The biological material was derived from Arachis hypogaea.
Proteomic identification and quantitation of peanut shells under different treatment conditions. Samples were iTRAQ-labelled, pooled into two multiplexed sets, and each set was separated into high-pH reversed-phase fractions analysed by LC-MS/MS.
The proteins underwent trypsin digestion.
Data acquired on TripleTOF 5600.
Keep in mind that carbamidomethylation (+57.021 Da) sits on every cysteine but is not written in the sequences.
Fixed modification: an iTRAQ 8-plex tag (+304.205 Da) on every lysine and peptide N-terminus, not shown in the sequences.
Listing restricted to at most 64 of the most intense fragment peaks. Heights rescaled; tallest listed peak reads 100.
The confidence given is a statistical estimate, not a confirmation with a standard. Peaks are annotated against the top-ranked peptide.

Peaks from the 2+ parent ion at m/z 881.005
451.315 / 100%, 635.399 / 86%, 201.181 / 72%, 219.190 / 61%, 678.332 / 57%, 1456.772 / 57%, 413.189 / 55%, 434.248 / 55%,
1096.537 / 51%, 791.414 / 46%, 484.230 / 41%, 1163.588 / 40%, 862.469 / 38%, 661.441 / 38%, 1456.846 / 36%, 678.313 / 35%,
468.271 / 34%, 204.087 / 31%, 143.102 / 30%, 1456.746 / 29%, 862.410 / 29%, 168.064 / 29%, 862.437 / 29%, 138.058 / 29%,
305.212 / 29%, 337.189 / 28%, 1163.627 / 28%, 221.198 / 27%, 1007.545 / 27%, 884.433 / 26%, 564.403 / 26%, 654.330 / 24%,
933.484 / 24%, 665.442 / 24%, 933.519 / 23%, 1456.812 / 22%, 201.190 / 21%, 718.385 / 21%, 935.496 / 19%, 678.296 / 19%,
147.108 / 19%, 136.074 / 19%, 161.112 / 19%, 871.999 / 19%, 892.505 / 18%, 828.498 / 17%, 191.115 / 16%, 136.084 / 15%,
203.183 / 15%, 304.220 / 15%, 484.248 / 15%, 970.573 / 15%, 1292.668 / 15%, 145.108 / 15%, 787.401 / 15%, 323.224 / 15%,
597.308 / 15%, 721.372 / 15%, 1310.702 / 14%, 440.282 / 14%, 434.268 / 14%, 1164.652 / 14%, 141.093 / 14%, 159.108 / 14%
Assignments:
y1: 451.32
y2: 564.40
y3: 665.44
y4: 828.50
y6: 970.57
b1: 434.25
b3: 678.33
b4: 791.41
b5: 862.44
b6: 933.48
b7: 1096.54
b9: 1310.70
b9-18: 1292.67
precursor-18(2+): 872.00
Y immonium: 136.07
tag ion: 305.21
Rank 1: EEDIAAYTIK
Probability correct: 99%
Elemental formula: C65[13C]14H129N17[15N]2O25 | Explained intensity: 29% | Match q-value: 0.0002 | Neutral mass: 1759.995 Da | Order not shown by the fragments: E2-D3